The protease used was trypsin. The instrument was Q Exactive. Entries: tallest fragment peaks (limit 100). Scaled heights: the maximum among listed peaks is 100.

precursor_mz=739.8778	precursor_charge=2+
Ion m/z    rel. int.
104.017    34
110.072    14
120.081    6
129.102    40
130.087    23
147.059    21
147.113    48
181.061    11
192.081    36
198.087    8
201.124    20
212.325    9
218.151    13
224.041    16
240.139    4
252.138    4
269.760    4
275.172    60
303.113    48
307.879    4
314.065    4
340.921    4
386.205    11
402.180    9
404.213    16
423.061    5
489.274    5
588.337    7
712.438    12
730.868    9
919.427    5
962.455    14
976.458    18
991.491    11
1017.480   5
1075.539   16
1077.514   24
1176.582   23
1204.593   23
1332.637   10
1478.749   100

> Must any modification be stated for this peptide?
No, none.

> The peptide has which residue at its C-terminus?
The residue is lysine (K).

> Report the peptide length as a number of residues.
Residue count: 13.

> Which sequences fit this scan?
EVFTREEAIEGAK
Probability: 99%

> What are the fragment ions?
{"p": 1478.749, "y(3)": 275.172, "y(1)": 147.113, "y(1)-18": 129.102, "y(1)-17": 130.087, "a(10)": 1176.582, "b(10)": 1204.593, "a(2)": 201.124, "b(9)": 1075.539, "y(4)": 404.213, "b(8)": 962.455, "y(2)": 218.151, "y(4)-18": 386.205, "b(12)": 1332.637, "p-18^2+": 730.868, "y(6)": 588.337, "immonium F": 120.081}

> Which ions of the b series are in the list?
b8, b9, b10 and b12.